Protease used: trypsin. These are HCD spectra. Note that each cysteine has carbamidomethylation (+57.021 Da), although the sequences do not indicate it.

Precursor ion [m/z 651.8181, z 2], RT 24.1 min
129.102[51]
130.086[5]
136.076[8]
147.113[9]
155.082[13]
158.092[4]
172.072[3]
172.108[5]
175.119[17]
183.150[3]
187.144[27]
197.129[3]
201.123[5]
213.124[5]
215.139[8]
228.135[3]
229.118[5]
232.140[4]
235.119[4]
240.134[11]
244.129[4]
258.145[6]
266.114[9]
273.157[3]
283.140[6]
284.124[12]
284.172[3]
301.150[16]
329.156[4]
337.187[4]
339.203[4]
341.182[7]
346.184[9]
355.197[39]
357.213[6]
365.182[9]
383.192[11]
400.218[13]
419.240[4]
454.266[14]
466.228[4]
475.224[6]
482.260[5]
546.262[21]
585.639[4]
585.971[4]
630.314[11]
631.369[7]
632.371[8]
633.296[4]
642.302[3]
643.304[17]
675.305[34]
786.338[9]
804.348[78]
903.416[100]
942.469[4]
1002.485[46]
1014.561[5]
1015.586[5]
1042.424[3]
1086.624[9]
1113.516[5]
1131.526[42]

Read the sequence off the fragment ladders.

The precursor, m/z 651.8181 with charge state 2+, has neutral mass 1301.622 Da.

y fragments, read from the C-terminus, starting with one water and one proton (19.018):
y1 175.119: +156.101 = R
y2 232.140: +57.021 = G
y3 346.184: +114.044 = N
y4 475.224: +129.040 = E
y5 546.262: +71.038 = A
y6 675.305: +129.043 = E
y7 804.348: +129.043 = E
y8 903.416: +99.068 = V
y9 1002.485: +99.069 = V
y10 1131.526: +129.041 = E
The last y ion falls 171.10 short of MH+, which corresponds to K with the terminal +43.01

b series from the N-terminal end, starting value H+ (1.007):
b1 172.108: +171.101 = K with the terminal +43.01
b2 301.150: +129.042 = E
b3 400.218: +99.068 = V

The matched peptide is (+43.01)-KEVVEEAENGR, calculated mass 1301.621 Da.

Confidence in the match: 99%
Peak identities: 158.092 = y1-NH3, 172.072 = NG internal, 172.108 = b1, 175.119 = y1, 201.123 = EV-CO internal, 229.118 = EV internal, 232.140 = y2, 273.157 = a2, 283.140 = b2-H2O, 284.124 = b2-NH3, 301.150 = b2, 329.156 = y3-NH3, 346.184 = y3, 383.192 = b3-NH3, 400.218 = b3, 475.224 = y4, 482.260 = b4-NH3, 546.262 = y5, 643.304 = precursor-NH3^2+, 675.305 = y6, 786.338 = y7-H2O, 804.348 = y7, 903.416 = y8, 1002.485 = y9, 1113.516 = y10-H2O, 1131.526 = y10